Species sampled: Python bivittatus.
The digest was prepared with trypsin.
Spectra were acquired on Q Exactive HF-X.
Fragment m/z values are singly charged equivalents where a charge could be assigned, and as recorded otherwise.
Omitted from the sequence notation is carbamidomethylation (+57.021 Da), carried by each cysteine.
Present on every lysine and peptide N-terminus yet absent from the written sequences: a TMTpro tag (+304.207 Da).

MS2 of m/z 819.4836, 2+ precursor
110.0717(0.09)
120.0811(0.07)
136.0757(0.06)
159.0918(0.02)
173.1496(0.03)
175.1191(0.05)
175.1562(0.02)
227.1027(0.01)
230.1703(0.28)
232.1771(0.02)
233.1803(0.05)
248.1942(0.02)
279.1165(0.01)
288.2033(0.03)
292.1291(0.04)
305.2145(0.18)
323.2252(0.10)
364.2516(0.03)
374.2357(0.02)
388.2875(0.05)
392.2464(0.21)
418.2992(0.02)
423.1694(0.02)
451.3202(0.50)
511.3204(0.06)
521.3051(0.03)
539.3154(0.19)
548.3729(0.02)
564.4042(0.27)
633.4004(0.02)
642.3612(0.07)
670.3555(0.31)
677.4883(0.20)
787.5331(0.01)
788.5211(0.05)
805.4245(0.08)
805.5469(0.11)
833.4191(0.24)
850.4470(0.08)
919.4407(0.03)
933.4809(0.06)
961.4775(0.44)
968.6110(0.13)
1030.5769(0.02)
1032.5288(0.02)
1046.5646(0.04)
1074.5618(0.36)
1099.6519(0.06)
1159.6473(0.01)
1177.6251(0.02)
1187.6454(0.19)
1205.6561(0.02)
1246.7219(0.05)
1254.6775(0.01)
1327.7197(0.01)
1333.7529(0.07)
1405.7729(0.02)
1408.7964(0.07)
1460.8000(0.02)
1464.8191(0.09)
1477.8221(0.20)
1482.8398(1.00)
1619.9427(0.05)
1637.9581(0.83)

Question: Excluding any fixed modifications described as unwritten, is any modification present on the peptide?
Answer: None to report.

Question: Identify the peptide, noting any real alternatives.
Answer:
- SFMYQLLK (prob. 99%)

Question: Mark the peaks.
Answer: 120.0811 (immonium F); 136.0757 (immonium Y); 279.1165 (FM internal); 292.1291 (YQ internal); 305.2145 (whole tag); 364.2516 (a1); 392.2464 (b1); 423.1694 (MYQ internal); 451.3202 (y1); 511.3204 (a2); 521.3051 (b2-H2O); 539.3154 (b2); 564.4042 (y2); 642.3612 (a3); 670.3555 (b3); 677.4883 (y3); 787.5331 (y4-H2O); 788.5211 (y4-NH3); 805.4245 (a4); 805.5469 (y4); 833.4191 (b4); 933.4809 (a5); 961.4775 (b5); 968.6110 (y5); 1046.5646 (a6); 1074.5618 (b6); 1099.6519 (y6); 1159.6473 (a7); 1187.6454 (b7); 1246.7219 (y7); 1637.9581 (parent)

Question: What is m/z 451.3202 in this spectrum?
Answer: At m/z 451.3202: y1, corresponding to the last residue (K), charge 1+.

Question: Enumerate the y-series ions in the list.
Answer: y1, y2, y3, y4, y5, y6 and y7.